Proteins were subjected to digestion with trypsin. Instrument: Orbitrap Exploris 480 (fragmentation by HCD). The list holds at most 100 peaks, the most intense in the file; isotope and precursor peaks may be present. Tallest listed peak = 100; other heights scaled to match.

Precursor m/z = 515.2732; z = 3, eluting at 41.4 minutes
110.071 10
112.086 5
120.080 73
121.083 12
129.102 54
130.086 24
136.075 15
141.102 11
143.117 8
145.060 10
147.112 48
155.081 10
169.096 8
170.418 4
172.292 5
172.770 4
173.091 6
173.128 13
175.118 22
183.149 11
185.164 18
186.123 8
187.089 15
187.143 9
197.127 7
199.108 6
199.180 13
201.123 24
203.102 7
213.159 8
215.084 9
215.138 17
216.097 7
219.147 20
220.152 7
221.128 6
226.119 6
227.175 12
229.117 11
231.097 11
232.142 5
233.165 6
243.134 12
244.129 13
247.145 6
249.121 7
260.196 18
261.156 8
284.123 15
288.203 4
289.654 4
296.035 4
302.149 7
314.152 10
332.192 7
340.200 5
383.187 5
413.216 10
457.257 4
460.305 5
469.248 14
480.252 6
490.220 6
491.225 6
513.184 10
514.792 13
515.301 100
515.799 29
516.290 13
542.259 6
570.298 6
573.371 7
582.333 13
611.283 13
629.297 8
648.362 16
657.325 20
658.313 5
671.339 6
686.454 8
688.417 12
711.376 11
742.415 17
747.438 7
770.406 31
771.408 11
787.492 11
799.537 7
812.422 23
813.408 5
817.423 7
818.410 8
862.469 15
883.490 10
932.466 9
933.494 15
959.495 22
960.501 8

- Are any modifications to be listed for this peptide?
  No, there is none to report.

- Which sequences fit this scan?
  SGVELVFTELHAGGK
Certainty: high, 99%
Not ruled out: none close

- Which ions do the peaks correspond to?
  147.112 y1, 261.156 y3, 332.192 y4, 469.248 y5, 582.333 y6, 711.376 y7, 812.422 y8, 959.495 y9, 480.252 y9(2+), 145.060 b2, 244.129 b3, 129.102 y1-18, 130.086 y1-17, 186.123 y2-18, 226.119 b3-18, 110.071 H immonium, 120.080 F immonium, 121.083 F immonium 13C, 960.501 y9 13C

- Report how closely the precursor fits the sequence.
  With a calculated m/z of 515.2753, the error comes to -4.2 ppm.